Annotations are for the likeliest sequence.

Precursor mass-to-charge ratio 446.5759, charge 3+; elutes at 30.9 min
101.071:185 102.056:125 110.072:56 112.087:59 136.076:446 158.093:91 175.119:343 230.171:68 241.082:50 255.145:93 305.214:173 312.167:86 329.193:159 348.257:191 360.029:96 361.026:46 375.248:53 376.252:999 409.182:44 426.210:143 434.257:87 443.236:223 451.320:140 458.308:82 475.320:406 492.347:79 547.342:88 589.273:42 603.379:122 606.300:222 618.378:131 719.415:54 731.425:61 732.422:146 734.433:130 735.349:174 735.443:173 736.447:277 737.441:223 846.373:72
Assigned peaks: 175.119 is y1 +R | 329.193 is y3 +GP | 443.236 is y4 +N | 606.300 is y5 +Y | 735.349 is y6 +E | 376.252 is b1 +[TMTpro]-A | 475.320 is b2 +V | 603.379 is b3 +Q | 732.422 is b4 +E | 158.093 is y1-NH3 | 255.145 is y2-NH3 | 312.167 is y3-NH3 | 426.210 is y4-NH3 | 589.273 is y5-NH3 | 846.373 is y7-NH3 | 348.257 is a1 | 101.071 is imm Q | 102.056 is imm E | 112.087 is imm R-NH3 | 136.076 is imm Y | 305.214 is whole tag
Best hit: [TMTpro]-AVQEYNGPR
Estimated confidence: very strong
Alternatives: none
Modified residues: a TMTpro tag on the N-terminus | Elemental formula: C52[13C]7H93N15[15N]2O18 | Monoisotopic mass: 1336.7060 Da | Matched intensity: 70% | Backbone bonds with an ion: 7 of 8 | Observed mass: 1336.706 Da | Order taken from the database: G7-P8

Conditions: The sample comes from Arabidopsis thaliana. Sample details: material: seedlings; medium: MS solid medium. Protease: trypsin. The peptide ions were fragmented by HCD; the mass spectrometer was Q Exactive HF.